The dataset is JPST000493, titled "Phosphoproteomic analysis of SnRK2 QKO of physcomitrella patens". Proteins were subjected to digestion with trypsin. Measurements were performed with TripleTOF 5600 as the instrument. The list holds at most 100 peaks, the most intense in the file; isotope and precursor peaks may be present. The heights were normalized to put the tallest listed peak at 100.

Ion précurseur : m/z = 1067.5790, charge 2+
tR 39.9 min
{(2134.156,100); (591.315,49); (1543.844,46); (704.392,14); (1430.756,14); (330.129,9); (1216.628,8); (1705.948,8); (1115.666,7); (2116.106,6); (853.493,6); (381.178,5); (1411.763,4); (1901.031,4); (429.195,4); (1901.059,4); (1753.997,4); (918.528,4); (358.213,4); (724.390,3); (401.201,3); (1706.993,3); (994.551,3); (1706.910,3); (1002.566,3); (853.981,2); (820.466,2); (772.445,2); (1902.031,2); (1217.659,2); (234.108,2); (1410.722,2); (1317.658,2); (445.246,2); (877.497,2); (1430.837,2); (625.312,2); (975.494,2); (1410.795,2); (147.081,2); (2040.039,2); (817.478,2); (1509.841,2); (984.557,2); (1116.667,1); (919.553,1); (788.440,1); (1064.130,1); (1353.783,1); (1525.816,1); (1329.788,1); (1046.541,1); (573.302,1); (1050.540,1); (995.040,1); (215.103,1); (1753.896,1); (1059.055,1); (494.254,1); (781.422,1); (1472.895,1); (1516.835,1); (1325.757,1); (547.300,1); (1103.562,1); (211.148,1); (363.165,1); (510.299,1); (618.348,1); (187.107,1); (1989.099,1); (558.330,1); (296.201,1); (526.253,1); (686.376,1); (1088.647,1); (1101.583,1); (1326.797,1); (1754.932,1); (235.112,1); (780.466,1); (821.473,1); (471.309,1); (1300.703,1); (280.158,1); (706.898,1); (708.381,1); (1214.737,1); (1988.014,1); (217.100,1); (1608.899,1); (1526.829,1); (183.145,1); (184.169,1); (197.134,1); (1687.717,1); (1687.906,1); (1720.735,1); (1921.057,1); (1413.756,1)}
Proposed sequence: DVDVPVVGGHAGITILPLFSQ
Match confidence: firm
Modified residues: none; Intensity explained: 79%; Backbone bonds with an ion: 18 of 20; Measured neutral mass: 2133.143 Da; Cleavage: one end was not made by the enzyme
Peak labels:
y2 234.11
y3 381.18
y4 494.25
y5 591.32
y6 704.39
y7 817.48
y8 918.53
y10 1088.65
y14 1410.80
y15 1509.84
y16 1608.90
y17 1705.95
y17²⁺ 853.49
b2 215.10
b3 330.13
b4 429.20
b5 526.25
b6 625.31
b7 724.39
b8 781.42
b10 975.49
b11 1046.54
b12 1103.56
b13 1216.63
b14 1317.66
b15 1430.76
b16 1543.84
b18 1754.00
b18²⁺ 877.50
b19 1901.06
b20²⁺ 994.55
y3-H2O 363.17
y5-H2O 573.30
y6-H2O 686.38
b16-H2O 1525.82
a2 187.11
a4 401.20
p-NH3²⁺ 1059.06
p 2134.16
PLF internal 358.21
PLFS internal 445.25
PVVGGH internal 547.30
y2 13C 235.11
b16-H2O 13C 1526.83